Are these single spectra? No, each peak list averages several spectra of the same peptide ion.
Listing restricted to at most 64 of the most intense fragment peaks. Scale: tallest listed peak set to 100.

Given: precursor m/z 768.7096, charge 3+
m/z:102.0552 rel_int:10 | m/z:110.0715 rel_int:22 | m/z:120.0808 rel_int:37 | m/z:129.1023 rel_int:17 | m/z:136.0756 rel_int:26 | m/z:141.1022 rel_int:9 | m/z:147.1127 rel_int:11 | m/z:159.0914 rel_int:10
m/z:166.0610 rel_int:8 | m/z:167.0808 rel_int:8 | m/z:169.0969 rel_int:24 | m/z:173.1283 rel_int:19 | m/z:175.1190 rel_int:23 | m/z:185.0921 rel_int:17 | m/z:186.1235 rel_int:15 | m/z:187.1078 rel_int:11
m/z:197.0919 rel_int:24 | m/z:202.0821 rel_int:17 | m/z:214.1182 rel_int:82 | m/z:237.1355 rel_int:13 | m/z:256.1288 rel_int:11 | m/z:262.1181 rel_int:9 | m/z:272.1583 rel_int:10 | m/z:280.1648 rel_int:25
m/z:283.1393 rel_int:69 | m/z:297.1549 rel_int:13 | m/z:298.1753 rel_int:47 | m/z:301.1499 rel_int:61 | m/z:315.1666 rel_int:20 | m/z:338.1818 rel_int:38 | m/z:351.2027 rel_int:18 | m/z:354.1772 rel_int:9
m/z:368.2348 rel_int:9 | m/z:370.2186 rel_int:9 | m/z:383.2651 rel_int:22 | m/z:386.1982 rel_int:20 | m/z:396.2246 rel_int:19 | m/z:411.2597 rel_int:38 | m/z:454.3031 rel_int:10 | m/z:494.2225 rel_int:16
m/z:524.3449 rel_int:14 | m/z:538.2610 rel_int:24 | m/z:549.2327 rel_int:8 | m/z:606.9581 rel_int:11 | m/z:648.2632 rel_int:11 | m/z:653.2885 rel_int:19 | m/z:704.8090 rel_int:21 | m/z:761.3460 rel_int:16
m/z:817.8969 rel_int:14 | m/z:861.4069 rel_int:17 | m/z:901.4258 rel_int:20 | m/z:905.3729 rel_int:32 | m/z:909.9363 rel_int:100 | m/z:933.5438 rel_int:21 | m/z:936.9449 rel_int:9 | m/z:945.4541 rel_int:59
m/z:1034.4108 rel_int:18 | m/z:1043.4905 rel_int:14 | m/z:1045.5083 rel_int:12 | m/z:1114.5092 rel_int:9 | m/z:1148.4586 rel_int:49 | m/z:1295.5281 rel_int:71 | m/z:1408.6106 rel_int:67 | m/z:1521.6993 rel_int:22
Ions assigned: {"175.1190": "y1 +R", "338.1818": "y2 +Y", "538.2610": "y4 +AE", "653.2885": "y5 +D", "905.3729": "y7 +HD", "1034.4108": "y8 +E", "1148.4586": "y9 +N", "1295.5281": "y10 +F", "648.2632": "y10²⁺", "1408.6106": "y11 +L", "704.8090": "y11²⁺", "1521.6993": "y12 +I", "761.3460": "y12²⁺", "817.8969": "y13²⁺ +L", "861.4069": "y14²⁺ +S", "909.9363": "y15²⁺ +P", "945.4541": "y16²⁺ +A", "1045.5083": "y18²⁺ +SI", "901.4258": "y15-NH3²⁺", "936.9449": "y16-NH3²⁺", "197.0919": "b2-H2O", "187.1078": "a2", "141.1022": "int(AP-CO)", "167.0808": "int(PS-H2O)", "169.0969": "int(AP)", "185.0921": "int(PS)", "256.1288": "int(APS)", "262.1181": "int(FN)", "272.1583": "int(SIA)", "280.1648": "int(PSL-H2O)", "298.1753": "int(PSL)", "411.2597": "int(PSLI)", "524.3449": "int(PSLIL)", "102.0552": "Imm-E", "110.0715": "Imm-H", "120.0808": "Imm-F", "136.0756": "Imm-Y"}
Top hit: VN(deam)SIAPSLILFNEHDDAEYR [0.99]
Matched intensity: 64%
Protein: Dihydromonapterin reductase (folM, P0AFS3)
Position in protein: 176-195
Species: Escherichia coli

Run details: The sample analysed here came from Escherichia coli. Fragmentation used: HCD.